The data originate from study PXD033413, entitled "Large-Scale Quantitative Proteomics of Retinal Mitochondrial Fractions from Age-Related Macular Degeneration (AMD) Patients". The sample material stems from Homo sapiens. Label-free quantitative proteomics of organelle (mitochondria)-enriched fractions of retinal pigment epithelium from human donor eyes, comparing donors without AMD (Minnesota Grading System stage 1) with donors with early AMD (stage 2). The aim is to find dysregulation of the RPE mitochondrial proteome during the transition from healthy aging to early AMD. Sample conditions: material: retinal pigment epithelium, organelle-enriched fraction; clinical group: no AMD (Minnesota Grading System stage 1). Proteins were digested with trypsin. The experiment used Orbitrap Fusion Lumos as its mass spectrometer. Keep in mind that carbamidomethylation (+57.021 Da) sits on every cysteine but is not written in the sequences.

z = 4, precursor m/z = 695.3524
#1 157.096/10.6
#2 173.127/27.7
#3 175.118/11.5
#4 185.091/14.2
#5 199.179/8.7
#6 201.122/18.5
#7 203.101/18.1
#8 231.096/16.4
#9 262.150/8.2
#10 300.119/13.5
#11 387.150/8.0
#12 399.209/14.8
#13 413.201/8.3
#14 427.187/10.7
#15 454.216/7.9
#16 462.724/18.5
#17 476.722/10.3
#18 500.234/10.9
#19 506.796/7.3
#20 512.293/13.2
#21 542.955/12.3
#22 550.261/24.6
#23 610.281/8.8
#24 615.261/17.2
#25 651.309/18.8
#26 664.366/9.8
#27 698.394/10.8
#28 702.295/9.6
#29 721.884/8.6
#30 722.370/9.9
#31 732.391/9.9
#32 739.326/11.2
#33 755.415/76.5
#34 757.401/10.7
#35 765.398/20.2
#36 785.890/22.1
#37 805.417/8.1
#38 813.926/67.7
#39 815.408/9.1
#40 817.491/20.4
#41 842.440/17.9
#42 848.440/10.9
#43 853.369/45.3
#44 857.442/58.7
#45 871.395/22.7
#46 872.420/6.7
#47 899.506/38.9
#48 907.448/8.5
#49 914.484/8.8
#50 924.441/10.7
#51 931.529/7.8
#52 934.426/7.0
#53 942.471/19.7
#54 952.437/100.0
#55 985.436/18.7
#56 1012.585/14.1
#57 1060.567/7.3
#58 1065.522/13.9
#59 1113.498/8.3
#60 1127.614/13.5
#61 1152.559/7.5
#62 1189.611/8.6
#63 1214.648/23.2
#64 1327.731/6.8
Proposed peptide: no peptide assigned
Neutral mass: 2777.380 Da